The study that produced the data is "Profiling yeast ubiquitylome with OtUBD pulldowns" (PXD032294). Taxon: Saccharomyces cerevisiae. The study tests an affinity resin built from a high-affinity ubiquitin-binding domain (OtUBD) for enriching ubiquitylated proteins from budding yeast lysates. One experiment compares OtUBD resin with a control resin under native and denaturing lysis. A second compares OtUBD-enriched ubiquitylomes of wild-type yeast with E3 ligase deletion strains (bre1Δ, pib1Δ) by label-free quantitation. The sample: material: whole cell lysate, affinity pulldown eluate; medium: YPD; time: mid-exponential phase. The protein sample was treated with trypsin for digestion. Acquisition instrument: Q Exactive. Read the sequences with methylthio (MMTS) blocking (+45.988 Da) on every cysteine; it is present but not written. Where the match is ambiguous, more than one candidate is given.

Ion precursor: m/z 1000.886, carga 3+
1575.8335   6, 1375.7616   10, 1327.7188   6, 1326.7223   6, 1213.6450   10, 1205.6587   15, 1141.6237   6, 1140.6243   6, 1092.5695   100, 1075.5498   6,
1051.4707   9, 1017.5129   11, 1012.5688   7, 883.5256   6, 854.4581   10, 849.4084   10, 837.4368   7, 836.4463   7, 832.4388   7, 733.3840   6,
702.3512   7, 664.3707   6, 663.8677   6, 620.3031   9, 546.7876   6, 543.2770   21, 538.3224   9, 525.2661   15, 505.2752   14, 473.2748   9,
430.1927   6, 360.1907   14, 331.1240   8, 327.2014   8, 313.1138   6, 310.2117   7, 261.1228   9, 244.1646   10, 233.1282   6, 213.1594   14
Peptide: VINSEPTIYPVLVEAGLIPYVIDNFPK
Probability correct: 99%
Other candidates: none found
Formula: C143H222N30O40
Theoretical neutral mass: 2999.6260 Da
Bond coverage: 15 of 26
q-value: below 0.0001
Protein match: E3 ubiquitin-protein ligase TOM1 (TOM1, Q03280)
Location: 568-594
Organism: Saccharomyces cerevisiae
Marked peaks:
  213.1594 b2
  233.1282 int. YP-CO
  244.1646 y2
  261.1228 int. YP
  310.2117 int. PVL
  313.1138 int. NSE-H2O
  327.2014 b3
  331.1240 int. NSE
  360.1907 int. YPV
  473.2748 int. IYPV
  505.2752 y4
  525.2661 b5-H2O
  538.3224 int. PVLVE
  543.2770 b5
  546.7876 y9^2+
  620.3031 y5
  733.3840 y6
  836.4463 b8-H2O
  837.4368 b8-NH3
  854.4581 b8
  1017.5129 b9
  1075.5498 y9-NH3
  1092.5695 y9
  1205.6587 y10
  1213.6450 b11
  1326.7223 b12
  1327.7188 b12 M+1
  1375.7616 y12
  1575.8335 y14